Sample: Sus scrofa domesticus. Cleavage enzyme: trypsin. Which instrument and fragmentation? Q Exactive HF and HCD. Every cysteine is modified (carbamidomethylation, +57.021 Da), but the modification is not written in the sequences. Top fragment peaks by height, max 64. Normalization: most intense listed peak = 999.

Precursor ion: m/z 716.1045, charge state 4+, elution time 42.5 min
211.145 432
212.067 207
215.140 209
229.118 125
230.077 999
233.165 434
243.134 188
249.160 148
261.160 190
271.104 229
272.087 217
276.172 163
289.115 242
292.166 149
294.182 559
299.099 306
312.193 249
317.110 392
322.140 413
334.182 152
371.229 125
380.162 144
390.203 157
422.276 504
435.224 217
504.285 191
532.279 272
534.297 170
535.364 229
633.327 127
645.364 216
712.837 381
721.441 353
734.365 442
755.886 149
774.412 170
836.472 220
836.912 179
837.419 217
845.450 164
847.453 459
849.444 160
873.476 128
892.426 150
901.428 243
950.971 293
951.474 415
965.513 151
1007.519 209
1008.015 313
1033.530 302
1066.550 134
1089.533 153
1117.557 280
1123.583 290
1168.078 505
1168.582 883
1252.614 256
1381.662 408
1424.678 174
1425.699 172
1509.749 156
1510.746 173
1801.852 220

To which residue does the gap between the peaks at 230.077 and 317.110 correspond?
Gap: 87.033 | Match: serine (S) | Residue mass: 87.032

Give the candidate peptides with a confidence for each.
DGGSPITGYLVEYKEEGTEDWIKFK 99%

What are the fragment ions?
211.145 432 PI internal
212.067 207 b3-H2O
215.140 209 IT internal
229.118 125 VE internal
230.077 999 b3
233.165 434 ?
243.134 188 ?
249.160 148 ?
261.160 190 ?
271.104 229 ?
272.087 217 ?
276.172 163 y2-H2O
289.115 242 a4
292.166 149 YK internal
294.182 559 y2
299.099 306 b4-H2O
312.193 249 PIT internal
317.110 392 b4
322.140 413 TGY internal
334.182 152 ?
371.229 125 ?
380.162 144 ?
390.203 157 ?
422.276 504 y3
435.224 217 ITGY internal
504.285 191 ?
532.279 272 PITGY internal
534.297 170 ?
535.364 229 y4
633.327 127 ?
645.364 216 PITGYL internal
712.837 381 ?
721.441 353 y5
734.365 442 ?
755.886 149 ?
774.412 170 ?
836.472 220 y6
836.912 179 y13(2+)
837.419 217 y13(2+) M+1
845.450 164 ?
847.453 459 ?
849.444 160 ?
873.476 128 ?
892.426 150 y14-H2O(2+)
901.428 243 y14(2+)
950.971 293 y15(2+)
951.474 415 y15(2+) M+1
965.513 151 y7
1007.519 209 y16(2+)
1008.015 313 y16(2+) M+1
1033.530 302 ?
1066.550 134 y8
1089.533 153 ?
1117.557 280 y18(2+)
1123.583 290 y9
1168.078 505 y19(2+)
1168.582 883 y19(2+) M+1
1252.614 256 y10
1381.662 408 y11
1424.678 174 ?
1425.699 172 ?
1509.749 156 y12
1510.746 173 y12 M+1
1801.852 220 y14

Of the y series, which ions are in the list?
y2, y3, y4, y5, y6, y7, y8, y9, y10, y11, y12, y13, y14, y15, y16, y18 and y19.

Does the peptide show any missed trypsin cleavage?
2: after K14 and K23.

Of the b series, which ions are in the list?
b3 and b4.

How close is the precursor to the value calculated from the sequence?
theoretical_mz=716.1025; error=+2.9 ppm.